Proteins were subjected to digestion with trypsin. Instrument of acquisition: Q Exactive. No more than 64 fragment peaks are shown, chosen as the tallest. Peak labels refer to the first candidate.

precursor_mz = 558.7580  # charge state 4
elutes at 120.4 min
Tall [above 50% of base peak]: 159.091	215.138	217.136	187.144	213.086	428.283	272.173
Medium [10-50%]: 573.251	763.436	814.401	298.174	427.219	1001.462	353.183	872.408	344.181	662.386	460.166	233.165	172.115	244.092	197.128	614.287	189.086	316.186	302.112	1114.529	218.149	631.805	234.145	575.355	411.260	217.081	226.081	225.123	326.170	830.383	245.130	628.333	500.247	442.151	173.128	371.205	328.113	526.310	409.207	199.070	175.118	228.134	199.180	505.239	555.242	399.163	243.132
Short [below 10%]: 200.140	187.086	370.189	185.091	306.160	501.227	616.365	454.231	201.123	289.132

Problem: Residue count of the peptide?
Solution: Length: 18 residues.

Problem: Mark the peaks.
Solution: 234.145 -> y2 +SK, 371.205 -> y3 +H, 500.247 -> y4 +E, 628.333 -> y5 +K, 872.408 -> y7 +DE, 1001.462 -> y8 +E, 501.227 -> y8 2+, 1114.529 -> y9 +L, 830.383 -> y13 2+, 217.081 -> b2 +DT, 460.166 -> b4 +EN, 573.251 -> b5 +L, 306.160 -> y5-NH3 2+, 370.189 -> y6-H2O 2+, 199.070 -> b2-H2O, 328.113 -> b3-H2O, 442.151 -> b4-H2O, 555.242 -> b5-H2O, 189.086 -> a2, 326.170 -> int LPD, 399.163 -> int PDW, 454.231 -> int ENLP, 159.091 -> W immonium

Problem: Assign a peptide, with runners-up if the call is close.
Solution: DTENLPDWFLEDEKEHSK - 99%